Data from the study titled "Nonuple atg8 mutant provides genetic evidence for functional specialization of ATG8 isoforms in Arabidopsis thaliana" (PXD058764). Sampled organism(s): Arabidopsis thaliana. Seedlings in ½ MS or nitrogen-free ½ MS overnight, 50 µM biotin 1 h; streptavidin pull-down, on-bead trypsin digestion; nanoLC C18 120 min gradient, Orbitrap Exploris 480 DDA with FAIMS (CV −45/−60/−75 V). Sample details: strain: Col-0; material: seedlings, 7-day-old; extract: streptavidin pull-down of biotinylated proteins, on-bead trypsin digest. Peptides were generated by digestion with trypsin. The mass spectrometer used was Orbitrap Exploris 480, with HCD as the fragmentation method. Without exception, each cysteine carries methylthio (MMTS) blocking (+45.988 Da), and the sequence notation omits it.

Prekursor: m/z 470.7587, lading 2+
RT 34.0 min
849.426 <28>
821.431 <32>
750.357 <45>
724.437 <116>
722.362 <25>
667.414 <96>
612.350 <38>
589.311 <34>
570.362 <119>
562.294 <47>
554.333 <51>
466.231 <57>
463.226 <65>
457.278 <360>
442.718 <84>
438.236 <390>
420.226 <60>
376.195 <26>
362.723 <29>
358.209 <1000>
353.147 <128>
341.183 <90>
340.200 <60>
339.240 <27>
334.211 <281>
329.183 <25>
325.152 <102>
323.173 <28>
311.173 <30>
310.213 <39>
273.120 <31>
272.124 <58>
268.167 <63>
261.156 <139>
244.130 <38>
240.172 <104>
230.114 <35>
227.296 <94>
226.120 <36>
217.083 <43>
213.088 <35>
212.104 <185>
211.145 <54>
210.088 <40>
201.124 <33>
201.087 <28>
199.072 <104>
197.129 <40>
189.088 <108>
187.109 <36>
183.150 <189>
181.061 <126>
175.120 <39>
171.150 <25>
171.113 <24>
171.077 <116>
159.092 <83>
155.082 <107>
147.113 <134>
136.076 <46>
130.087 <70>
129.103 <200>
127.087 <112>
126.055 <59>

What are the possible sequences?
ESGPIVPNK
Match probability: 0.99

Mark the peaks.
  358.209 y3
  457.278 y4
  334.211 y6(2+)
  129.103 y1-18
  183.150 int. PI-28
  212.104 int. PN
  261.156 y2
  147.113 y1
  353.147 b4-18
  570.362 y5
  724.437 y7
  127.087 int. GP-28
  189.088 a2
  155.082 int. GP
  199.072 b2-18
  667.414 y6
  341.183 y3-17
  130.087 y1-17
  268.167 int. GPI
  340.200 y3-18
  466.231 b5-18
  211.145 int. PI
  217.083 b2
  197.129 int. VP
  310.213 int. PIV
  244.130 y2-17
  311.173 int. VPN
  362.723 y7(2+)

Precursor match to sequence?
m/z (calc) = 470.7585; error = +0.3 ppm.

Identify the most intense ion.
It is y3 at m/z 358.209: the last 3 residues (PNK), charge 1+.

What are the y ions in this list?
y1, y2, y3, y4, y5, y6 and y7.